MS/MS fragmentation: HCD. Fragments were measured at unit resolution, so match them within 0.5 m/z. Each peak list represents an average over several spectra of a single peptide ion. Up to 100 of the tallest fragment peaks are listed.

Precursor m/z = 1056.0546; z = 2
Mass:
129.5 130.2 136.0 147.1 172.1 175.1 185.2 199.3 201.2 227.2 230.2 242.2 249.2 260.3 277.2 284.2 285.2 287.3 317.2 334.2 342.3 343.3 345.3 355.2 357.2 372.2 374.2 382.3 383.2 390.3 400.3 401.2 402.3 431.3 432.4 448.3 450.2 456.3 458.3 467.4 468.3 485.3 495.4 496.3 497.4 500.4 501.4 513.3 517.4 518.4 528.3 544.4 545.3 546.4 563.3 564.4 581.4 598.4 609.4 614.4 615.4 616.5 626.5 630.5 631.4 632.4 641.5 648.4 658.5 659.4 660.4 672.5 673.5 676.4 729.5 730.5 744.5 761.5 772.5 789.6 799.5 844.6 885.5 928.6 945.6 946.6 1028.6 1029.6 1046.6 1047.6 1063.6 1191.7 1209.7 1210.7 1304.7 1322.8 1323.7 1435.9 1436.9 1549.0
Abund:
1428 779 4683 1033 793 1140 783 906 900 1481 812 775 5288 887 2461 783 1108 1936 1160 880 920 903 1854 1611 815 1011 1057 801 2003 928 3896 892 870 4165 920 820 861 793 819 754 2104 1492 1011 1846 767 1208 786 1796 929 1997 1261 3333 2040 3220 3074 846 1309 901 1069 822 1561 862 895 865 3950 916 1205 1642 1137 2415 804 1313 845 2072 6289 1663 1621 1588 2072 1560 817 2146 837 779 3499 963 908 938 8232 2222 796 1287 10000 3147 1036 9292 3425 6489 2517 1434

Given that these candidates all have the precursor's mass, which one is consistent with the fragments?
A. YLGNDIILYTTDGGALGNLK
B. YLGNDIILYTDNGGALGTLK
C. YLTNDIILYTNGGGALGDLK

A - YLGNDIILYTTDGGALGNLK.

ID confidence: confident
Peak labels:
1209.7: y12
1322.8: y13
1046.6: y11
1435.9: y14
729.5: y8
249.2: a2
431.3: y4
945.6: y10
1323.7: y13 M+1
544.4: y5
546.4: b5-NH3
1210.7: y12 M+1
563.3: b5
1436.9: y14 M+1
277.2: b2
659.4: b6-NH3
844.6: y9
676.4: b6
772.5: b7-NH3
730.5: y8 M+1
648.4: a6
761.5: a7
615.4: y6
789.6: b7
1549.0: y15
672.5: y7
1191.7: y12-H2O
658.5: b6-H2O
374.2: y3
147.1: y1
946.6: y10 M+1
1029.6: y11-NH3
432.4: y4 M+1
598.4: y6-NH3
260.3: y2
334.2: b3
564.4: b5 M+1
885.5: b8-NH3
448.3: b4
660.4: b6-NH3 M+1
130.2: y1-NH3
928.6: y10-NH3
242.2: y2-H2O